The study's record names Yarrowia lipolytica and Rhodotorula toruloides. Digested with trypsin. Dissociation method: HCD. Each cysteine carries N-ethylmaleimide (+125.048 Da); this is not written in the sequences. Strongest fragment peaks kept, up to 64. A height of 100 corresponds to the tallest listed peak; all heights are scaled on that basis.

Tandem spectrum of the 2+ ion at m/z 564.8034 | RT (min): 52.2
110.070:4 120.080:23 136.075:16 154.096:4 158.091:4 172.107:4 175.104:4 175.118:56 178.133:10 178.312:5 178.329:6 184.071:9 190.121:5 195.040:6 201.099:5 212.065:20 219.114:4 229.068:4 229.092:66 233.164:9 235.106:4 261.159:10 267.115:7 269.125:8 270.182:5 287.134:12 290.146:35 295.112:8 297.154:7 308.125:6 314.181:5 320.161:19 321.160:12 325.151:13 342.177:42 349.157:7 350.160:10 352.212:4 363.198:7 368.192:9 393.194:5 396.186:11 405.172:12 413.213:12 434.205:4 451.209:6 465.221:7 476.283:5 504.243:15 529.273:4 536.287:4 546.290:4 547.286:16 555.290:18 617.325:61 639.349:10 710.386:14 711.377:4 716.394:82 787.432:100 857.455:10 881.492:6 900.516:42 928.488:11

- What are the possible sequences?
  NNLAVLVDDR (very strong, 99%)

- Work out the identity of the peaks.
  y7 at 787.432, y6 at 716.394, b2 at 229.092, y5 at 617.325, y1 at 175.118, b3 at 342.177, y8 at 900.516, y2 at 290.146, b2-NH3 at 212.065, y4 at 504.243, b3-NH3 at 325.151, y3 at 405.172, b4 at 413.213, b4-NH3 at 396.186, a2 at 201.099, a3 at 314.181, y1-NH3 at 158.091
Likely co-fragmented peptide: QAAFAYLTSR (2+), giving y3 at 363.198, y4 at 476.283, y5 at 639.349, y6 at 710.386, y7 at 857.455, y8 at 928.488